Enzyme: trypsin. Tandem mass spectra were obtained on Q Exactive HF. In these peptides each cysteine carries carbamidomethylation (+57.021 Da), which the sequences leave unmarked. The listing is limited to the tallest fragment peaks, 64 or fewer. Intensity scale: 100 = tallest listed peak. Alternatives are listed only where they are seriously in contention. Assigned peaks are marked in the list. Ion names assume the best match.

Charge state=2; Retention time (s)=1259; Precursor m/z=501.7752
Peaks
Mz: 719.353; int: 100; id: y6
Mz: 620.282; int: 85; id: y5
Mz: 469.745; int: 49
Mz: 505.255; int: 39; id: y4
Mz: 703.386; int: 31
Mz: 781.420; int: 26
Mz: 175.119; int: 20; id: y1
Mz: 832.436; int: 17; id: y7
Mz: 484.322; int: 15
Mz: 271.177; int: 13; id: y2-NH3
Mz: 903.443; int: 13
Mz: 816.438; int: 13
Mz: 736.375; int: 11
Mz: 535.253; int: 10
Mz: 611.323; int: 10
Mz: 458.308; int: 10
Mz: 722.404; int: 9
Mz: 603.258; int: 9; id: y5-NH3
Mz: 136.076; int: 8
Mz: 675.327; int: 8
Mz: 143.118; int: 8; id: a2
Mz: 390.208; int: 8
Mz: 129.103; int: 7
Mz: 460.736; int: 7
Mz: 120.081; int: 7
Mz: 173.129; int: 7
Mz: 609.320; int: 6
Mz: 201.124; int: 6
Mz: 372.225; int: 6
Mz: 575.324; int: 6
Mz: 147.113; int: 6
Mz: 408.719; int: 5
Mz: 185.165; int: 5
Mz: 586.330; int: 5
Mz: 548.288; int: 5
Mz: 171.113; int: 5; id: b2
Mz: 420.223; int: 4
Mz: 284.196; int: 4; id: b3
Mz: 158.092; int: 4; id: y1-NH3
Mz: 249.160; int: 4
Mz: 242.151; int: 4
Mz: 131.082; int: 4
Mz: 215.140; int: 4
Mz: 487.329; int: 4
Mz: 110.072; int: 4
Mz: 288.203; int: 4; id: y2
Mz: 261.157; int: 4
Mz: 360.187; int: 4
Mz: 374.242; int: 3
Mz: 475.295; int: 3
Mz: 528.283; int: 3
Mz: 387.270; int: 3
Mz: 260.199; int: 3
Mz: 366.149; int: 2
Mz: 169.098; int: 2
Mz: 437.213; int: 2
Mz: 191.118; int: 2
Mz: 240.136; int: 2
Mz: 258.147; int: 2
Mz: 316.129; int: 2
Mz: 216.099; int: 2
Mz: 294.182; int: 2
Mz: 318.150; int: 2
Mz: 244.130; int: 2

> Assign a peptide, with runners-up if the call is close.
GIIVN(deam)GCIR
Est. probability: 0.99

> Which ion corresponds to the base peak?
The peak at m/z 719.353 comes from y6, that is, the last 6 residues (VNGCIR), charge 1+.